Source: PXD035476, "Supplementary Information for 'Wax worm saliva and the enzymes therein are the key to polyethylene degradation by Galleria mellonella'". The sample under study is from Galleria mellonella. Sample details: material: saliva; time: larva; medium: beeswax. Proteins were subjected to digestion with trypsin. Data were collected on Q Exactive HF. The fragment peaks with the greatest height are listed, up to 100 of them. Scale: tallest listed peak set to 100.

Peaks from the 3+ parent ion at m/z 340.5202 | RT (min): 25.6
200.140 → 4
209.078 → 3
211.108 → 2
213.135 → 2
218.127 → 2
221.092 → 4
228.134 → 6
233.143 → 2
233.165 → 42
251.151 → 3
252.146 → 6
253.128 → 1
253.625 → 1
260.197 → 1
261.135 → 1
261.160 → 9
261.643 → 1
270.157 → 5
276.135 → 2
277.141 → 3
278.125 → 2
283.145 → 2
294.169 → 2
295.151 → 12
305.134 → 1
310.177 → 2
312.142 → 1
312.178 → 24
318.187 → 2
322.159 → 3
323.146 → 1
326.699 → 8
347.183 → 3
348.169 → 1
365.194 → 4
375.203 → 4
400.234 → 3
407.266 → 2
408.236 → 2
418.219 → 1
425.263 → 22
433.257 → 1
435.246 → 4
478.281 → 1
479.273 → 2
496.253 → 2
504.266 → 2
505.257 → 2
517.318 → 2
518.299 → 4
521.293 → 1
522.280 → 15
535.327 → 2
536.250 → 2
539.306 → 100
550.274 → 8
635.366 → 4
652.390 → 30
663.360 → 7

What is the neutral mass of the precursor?
Evaluating 3 × (m/z − 1.00728) gives 1018.539 Da.

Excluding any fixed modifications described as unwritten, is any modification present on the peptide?
No, none to report.

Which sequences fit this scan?
* GYFLNIHR (confidence 99%)

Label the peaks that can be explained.
y4 539.306
FL-CO internal 233.165
y5 652.390
y2 312.178
y3 425.263
y4-NH3 522.280
y2-NH3 295.151
FL internal 261.160
y5^2 326.699
LN internal 228.134
y4^2 270.157
LN-CO internal 200.140
y5-NH3 635.366
NIH internal 365.194
b2 221.092
FLN internal 375.203
y6^2 400.234
IH internal 251.151
y2-H2O 294.169
y3-NH3 408.236
y5-NH3^2 318.187
y3^2 213.135
LNIH internal 478.281
y4-H2O 521.293
y4-NH3^2 261.643

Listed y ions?
y2, y3, y4, y5 and y6.

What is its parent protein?
Lipase 3-like (LOC113510451, A0A6J1W9E7), residues 141 to 148.

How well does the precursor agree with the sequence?
+3.8 ppm, based on a calculated m/z of 340.5189.